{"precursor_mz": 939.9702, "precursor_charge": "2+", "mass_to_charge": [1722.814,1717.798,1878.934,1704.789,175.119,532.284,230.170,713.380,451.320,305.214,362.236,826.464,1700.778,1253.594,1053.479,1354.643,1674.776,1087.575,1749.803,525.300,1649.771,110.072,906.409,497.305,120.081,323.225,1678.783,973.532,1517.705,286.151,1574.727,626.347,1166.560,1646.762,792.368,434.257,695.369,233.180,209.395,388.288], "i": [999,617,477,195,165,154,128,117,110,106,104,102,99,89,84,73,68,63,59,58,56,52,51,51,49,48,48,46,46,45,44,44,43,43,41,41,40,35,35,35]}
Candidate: (+304.21)-GYTSIFNMETQQR
How sure: near certain
Formula: C75[13C]7H128N20[15N]2O26S
Precursor mass error: -0.4 ppm
Backbone bonds with an ion: 9 of 12
Species: Homo sapiens
Ions assigned: 175.12 y1, 532.28 y4, 792.37 y6, 906.41 y7, 1053.48 y8, 1166.56 y9, 1253.59 y10, 1354.64 y11, 1517.71 y12, 362.24 b1, 525.30 b2, 626.35 b3, 713.38 b4, 826.46 b5, 973.53 b6, 1087.58 b7, 286.15 y2-17, 695.37 b4-18, 497.31 a2, 1878.93 prec, 120.08 imm. F, 305.21 tag ion

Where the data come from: This one is from Homo sapiens. Digestion enzyme: trypsin. The instrument was Q Exactive HF-X. Where isotope peaks gave a fragment's charge, it was converted to its singly charged m/z.